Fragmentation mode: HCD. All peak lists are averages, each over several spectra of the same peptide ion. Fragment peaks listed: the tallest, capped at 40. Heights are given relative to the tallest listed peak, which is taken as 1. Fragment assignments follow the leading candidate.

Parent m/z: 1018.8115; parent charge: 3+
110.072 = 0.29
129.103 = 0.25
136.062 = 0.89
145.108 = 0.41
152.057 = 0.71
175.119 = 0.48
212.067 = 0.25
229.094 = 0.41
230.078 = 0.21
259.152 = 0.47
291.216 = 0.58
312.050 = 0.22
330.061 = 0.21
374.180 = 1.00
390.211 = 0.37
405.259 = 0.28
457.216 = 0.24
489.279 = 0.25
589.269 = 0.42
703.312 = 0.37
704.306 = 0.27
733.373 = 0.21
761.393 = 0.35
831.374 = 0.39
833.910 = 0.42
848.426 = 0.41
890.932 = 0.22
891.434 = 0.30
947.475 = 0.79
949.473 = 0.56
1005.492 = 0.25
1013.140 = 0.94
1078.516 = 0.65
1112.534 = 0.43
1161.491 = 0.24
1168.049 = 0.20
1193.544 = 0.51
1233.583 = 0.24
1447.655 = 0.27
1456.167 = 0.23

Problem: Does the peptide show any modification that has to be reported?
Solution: Yes - an iTRAQ 4-plex tag on the N-terminus and an iTRAQ 4-plex tag on K14.

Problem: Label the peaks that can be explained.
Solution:
y1 175.119
y3 390.211
y4 489.279
y7 761.393
y8 848.426
y9 949.473
y10 1078.516
y11 1193.544
y12²⁺ 733.373
y14²⁺ 833.910
y15²⁺ 890.932
y16²⁺ 947.475
y19²⁺ 1112.534
y21²⁺ 1233.583
b1 259.152
b2 374.180
b4 589.269
b5 703.312
b6 831.374
b9 1161.491
y20-NH3²⁺ 1168.049
b3-H2O 457.216
parent-NH3³⁺ 1013.140
internal-NN 229.094
internal-ND 230.078
whole tag 145.108
b5+i 704.306
y15²⁺+i 891.434

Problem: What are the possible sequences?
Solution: (+144.10)-NDTNNQTNDLNSNK(+144.10)DETSGSQVTNR
P(correct): 0.99

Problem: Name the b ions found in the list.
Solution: b1, b2, b4, b5, b6 and b9.